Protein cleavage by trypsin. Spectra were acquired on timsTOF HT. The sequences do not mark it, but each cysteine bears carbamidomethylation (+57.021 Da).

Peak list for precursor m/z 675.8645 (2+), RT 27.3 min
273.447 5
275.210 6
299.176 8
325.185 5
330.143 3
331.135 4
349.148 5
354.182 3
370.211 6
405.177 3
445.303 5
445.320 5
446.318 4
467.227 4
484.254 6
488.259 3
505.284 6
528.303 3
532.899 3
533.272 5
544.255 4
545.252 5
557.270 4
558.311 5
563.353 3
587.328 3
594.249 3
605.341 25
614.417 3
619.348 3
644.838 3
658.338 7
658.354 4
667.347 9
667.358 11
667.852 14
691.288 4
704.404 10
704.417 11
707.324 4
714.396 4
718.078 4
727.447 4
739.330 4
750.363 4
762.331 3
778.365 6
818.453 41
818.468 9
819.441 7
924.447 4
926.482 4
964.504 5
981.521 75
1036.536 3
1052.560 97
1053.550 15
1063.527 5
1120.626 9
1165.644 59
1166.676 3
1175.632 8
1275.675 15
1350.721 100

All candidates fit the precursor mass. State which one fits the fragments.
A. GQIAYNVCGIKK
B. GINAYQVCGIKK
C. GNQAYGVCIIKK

A - GQIAYNVCGIKK. Matches among the b and y ions: 11 for A, 4 for B and 1 for C.

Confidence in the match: 99%
Interpreted peaks:
275.210,y2+
299.176,b3+
370.211,b4+
445.320,y4+
533.272,b5+
605.341,y5+
667.347,precursor-NH3++
667.852,precursor-NH3++ isotope
704.417,y6+
818.453,y7+
964.504,y8-NH3+
981.521,y8+
1052.560,y9+
1165.644,y10+
1350.721,precursor+